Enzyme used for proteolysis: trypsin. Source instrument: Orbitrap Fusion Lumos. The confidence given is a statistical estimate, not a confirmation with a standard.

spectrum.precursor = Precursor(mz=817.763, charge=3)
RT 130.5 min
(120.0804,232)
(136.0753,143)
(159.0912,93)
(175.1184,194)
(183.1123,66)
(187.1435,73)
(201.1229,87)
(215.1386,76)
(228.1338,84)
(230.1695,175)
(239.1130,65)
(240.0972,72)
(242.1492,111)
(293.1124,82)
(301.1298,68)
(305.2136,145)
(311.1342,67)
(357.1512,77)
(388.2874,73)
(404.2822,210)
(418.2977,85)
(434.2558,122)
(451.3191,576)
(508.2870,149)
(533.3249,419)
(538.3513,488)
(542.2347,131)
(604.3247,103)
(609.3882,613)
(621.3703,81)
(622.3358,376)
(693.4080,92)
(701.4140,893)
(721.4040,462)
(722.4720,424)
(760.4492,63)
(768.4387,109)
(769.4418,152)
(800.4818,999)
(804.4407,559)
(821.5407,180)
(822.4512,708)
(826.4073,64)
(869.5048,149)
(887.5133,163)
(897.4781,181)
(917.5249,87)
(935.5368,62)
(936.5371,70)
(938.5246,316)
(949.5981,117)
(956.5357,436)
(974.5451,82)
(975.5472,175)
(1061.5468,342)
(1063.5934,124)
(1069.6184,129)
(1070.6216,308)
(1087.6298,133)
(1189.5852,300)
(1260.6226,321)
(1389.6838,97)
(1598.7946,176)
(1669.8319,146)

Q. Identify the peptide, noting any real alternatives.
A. (tmtpro)-ESTVTLQQAEYEFLSFVR (confidence 99%)

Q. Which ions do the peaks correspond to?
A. 175.1184 = y1, 508.2870 = y4, 621.3703 = y5, 768.4387 = y6, 897.4781 = y7, 1189.5852 = y9, 1260.6226 = y10, 434.2558 = b1, 622.3358 = b3, 721.4040 = b4, 822.4512 = b5, 935.5368 = b6, 1063.5934 = b7, 604.3247 = b3-H2O, 804.4407 = b5-H2O, 917.5249 = b6-H2O, 693.4080 = a4, 120.0804 = Imm-F, 136.0753 = Imm-Y, 305.2136 = intact tag, 936.5371 = b6 M+1